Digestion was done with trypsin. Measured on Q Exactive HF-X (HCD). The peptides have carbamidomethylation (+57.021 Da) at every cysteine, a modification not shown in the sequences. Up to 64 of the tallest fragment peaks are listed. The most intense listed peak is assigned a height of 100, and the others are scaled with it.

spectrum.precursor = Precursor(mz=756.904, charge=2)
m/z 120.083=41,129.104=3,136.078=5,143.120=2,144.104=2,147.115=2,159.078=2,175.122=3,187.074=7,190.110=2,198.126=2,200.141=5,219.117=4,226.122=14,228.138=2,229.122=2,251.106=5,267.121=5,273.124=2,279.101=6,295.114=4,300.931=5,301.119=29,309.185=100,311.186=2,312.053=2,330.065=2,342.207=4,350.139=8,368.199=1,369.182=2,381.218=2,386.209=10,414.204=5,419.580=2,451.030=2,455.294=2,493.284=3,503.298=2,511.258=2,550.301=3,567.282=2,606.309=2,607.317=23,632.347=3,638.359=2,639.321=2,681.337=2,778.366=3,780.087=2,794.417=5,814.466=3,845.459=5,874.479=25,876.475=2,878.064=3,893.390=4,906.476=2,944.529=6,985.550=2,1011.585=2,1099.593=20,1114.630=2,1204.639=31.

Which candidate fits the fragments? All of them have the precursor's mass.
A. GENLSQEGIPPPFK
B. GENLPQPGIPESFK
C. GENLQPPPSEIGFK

B, sequence GENLPQPGIPESFK. The b and y ions that match come to 6 for A, 12 for B and 8 for C.

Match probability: 0.90
Matched peaks: immonium F (120.083), y1-18 (129.104), y1 (147.115), a2 (159.078), b2 (187.074), a3 (273.124), b3 (301.119), y3 (381.218), a4 (386.209), b4 (414.204), int. PQPGI (493.284), b5 (511.258), y10^2+ (550.301), y5 (607.317), b6 (639.321), y8 (874.479), b9 (906.476), y10 (1099.593)